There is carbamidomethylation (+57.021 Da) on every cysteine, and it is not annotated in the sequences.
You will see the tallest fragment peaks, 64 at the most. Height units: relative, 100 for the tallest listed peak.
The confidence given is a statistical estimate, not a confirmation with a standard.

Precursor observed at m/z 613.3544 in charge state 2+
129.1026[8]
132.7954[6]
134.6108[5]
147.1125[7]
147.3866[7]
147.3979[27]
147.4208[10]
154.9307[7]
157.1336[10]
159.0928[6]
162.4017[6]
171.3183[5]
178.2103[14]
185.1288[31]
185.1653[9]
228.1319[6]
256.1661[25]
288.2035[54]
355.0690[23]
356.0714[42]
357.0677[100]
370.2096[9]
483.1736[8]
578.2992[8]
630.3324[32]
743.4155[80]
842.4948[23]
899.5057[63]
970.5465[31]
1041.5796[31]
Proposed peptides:
* LAAAGVLQAAGQR (99%)
Mods: none | Precursor error: +0.3 ppm | Share of listed intensity explained: 47% | Backbone bonds with an ion: 6 of 12
Peak annotations:
a2 157.13
b2 185.13
b3 256.17
y6 630.33
y7 743.42
y8 842.49
y9 899.51
y10 970.55
y11 1041.58

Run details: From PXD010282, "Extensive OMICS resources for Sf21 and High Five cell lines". Species in the dataset: Spodoptera frugiperda and Trichoplusia ni. Recorded for this sample: strain: High Five; material: cells; extract: tryptic peptides, high pH reversed-phase prefractionated; method: MaxQuant Andromeda peak list, HCD FTMS. The proteins underwent trypsin digestion. Fragment m/z values are singly charged equivalents where a charge could be assigned, and as recorded otherwise.